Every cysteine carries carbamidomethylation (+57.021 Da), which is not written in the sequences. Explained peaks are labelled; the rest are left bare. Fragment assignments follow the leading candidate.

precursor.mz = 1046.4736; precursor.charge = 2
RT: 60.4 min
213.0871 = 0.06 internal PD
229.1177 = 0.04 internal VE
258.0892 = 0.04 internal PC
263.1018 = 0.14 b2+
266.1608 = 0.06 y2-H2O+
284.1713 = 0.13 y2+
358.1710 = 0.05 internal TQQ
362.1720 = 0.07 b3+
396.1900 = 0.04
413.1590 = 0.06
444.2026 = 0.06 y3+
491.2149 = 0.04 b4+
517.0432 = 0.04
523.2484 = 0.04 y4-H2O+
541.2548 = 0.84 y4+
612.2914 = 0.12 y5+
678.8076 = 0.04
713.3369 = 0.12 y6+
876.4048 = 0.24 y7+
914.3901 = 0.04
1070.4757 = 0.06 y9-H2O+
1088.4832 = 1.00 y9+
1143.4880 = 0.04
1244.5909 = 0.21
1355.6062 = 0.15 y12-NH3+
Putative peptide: FDVETQQGVPDYTAPCHK
ID confidence: confident, 99%
Molecular formula: C91H134N24O31S
Monoisotopic mass: 2090.9368 Da
Mass error: -2.0 ppm
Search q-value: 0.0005
Measured neutral mass: 2090.933 Da
Residues the ladder does not order: F1-D2, T5-V9, P10-D11, H17-K18

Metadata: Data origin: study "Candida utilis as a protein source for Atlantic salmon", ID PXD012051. Species sampled: Salmo salar. Experimental condition: material: blood plasma. The digest was prepared with trypsin. The mass spectrometer was Q Exactive.